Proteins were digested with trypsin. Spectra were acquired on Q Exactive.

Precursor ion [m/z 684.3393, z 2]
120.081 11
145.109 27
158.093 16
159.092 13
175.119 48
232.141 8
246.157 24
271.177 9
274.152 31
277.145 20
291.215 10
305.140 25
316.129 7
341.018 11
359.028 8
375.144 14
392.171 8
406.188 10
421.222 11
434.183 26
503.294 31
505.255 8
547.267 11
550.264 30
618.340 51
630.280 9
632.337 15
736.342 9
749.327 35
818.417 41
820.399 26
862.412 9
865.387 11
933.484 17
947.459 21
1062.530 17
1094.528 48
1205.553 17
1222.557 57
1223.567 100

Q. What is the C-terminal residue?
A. Arginine, i.e. R.

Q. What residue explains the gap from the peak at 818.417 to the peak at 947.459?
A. A residue mass of 129.043, that of glutamate (E), matches the observed gap of 129.042.

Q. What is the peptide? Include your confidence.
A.
#1 (+144.10)-EFEWESQLR (prob. 0.99)

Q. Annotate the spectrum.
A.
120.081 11 F immonium
145.109 27 tag ion
158.093 16 y1-17
159.092 13 W immonium
175.119 48 y1
232.141 8 unknown
246.157 24 a1
271.177 9 y2-17
274.152 31 b1
277.145 20 unknown
291.215 10 unknown
305.140 25 unknown
316.129 7 internal-EW
341.018 11 unknown
359.028 8 unknown
375.144 14 unknown
392.171 8 unknown
406.188 10 unknown
421.222 11 b2
434.183 26 unknown
503.294 31 y4
505.255 8 unknown
547.267 11 unknown
550.264 30 b3
618.340 51 unknown
630.280 9 unknown
632.337 15 y5
736.342 9 b4
749.327 35 unknown
818.417 41 y6
820.399 26 unknown
862.412 9 unknown
865.387 11 b5
933.484 17 unknown
947.459 21 y7
1062.530 17 unknown
1094.528 48 y8
1205.553 17 unknown
1222.557 57 unknown
1223.567 100 unknown

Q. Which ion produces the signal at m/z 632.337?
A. m/z 632.337 = y5; the last 5 residues (ESQLR), charge 1+.

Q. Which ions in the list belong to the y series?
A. y1, y4, y5, y6, y7 and y8.

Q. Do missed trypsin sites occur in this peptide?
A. No site was missed.

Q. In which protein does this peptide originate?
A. Dynein, axonemal, heavy chain 10 (Dnah10, D3YYQ8), residues 1885 to 1893.